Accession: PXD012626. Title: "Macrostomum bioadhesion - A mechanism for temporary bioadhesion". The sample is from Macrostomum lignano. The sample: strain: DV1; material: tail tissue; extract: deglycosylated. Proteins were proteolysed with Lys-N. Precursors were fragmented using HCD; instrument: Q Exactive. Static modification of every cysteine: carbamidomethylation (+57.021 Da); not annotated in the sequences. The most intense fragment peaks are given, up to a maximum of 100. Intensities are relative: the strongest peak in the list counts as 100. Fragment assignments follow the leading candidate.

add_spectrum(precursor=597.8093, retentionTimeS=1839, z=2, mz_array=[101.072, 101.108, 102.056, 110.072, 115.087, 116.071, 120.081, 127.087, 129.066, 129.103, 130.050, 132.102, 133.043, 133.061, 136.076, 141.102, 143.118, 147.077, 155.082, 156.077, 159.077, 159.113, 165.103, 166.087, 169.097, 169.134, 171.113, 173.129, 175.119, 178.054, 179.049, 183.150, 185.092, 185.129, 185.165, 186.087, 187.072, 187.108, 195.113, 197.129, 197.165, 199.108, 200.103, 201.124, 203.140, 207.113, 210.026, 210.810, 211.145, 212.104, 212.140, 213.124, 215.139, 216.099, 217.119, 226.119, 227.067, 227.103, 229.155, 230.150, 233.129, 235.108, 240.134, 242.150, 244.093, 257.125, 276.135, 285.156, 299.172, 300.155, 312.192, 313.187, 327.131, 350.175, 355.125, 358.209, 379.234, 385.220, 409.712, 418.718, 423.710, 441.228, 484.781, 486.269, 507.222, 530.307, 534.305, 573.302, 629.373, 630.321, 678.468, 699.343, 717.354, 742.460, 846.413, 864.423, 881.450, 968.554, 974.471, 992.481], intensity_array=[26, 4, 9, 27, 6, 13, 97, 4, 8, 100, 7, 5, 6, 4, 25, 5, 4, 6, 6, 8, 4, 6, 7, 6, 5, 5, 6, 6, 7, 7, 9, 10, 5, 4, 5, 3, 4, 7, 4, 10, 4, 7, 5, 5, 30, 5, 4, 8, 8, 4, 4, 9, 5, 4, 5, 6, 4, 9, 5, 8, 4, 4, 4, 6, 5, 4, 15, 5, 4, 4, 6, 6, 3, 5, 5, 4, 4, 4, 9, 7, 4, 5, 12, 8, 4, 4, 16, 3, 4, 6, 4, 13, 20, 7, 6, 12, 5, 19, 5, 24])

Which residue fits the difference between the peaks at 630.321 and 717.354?
The gap comes to 87.033. The residue that fits is serine (S), residue mass 87.032.

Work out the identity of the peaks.
m/z 203.140: y2 +LA
m/z 230.150: b2 +TK
m/z 358.209: b4 +GA
m/z 486.269: b6 +GA
m/z 573.302: b7 +S
m/z 630.321: b8 +G
m/z 717.354: b9 +S
m/z 864.423: b10 +F
m/z 992.481: b11 +Q
m/z 185.129: y2-H2O
m/z 313.187: y3-H2O
m/z 212.140: b2-H2O
m/z 213.124: b2-NH3
m/z 699.343: b9-H2O
m/z 350.175: b9-H2O^2+
m/z 846.413: b10-H2O
m/z 423.710: b10-H2O^2+
m/z 974.471: b11-H2O
m/z 186.087: int. GAG
m/z 200.103: int. AGA
m/z 216.099: int. GAS
m/z 257.125: int. GAGA
m/z 101.072: imm. Q
m/z 101.108: imm. K
m/z 120.081: imm. F

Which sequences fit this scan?
* TKGAGASGSFQLA (prob. 0.99)

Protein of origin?
H15 domain-containing protein (A0A1I8HP81), residues 1086 to 1098; it is shared, with other genes numbering 2.

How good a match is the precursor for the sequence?
The theoretical value, m/z 597.8093, yields a relative error of 0.0 ppm.